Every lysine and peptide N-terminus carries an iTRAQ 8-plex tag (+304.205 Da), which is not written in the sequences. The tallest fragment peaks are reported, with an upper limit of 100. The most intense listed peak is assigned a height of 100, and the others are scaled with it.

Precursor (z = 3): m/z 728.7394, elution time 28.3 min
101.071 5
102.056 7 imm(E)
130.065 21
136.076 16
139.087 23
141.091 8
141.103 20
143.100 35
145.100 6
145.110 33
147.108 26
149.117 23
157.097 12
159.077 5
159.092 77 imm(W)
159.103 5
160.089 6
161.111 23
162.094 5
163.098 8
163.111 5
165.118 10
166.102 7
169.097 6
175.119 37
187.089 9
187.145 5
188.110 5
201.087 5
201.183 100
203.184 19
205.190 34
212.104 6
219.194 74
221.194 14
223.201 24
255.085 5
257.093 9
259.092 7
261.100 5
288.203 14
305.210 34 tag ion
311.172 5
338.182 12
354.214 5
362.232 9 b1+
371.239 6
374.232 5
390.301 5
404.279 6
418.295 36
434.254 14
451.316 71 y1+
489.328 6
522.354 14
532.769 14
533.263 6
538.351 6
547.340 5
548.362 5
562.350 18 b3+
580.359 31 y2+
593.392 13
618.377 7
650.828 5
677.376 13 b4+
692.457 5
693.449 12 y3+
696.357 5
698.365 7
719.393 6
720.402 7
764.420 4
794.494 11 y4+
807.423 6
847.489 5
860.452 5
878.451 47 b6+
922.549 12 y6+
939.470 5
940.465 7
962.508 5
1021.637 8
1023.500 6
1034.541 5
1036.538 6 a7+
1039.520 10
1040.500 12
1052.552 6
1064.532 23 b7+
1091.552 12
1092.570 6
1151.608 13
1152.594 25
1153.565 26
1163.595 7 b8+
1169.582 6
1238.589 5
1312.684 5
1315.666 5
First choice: GTVDSNWVVGATIEK
Confidence: secure, 99%
Modifications: only the fixed ones
Bond coverage: 11 of 14
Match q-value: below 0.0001
Measured neutral mass: 2183.196 Da
Order taken from the database: T2-V3, S5-N6, G10-A11

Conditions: Organism of origin: Acanthochromis polyacanthus. Conditions of this sample: material: whole brain; time: juvenile, 5 weeks old; extract: protein, tryptic peptides, SCX fractionated; mixed channels: control and elevated CO2 (short-term, long-term, inter-generational) for sensitive and tolerant parental phenotypes. Proteins were digested with trypsin. Data were collected on Q Exactive HF.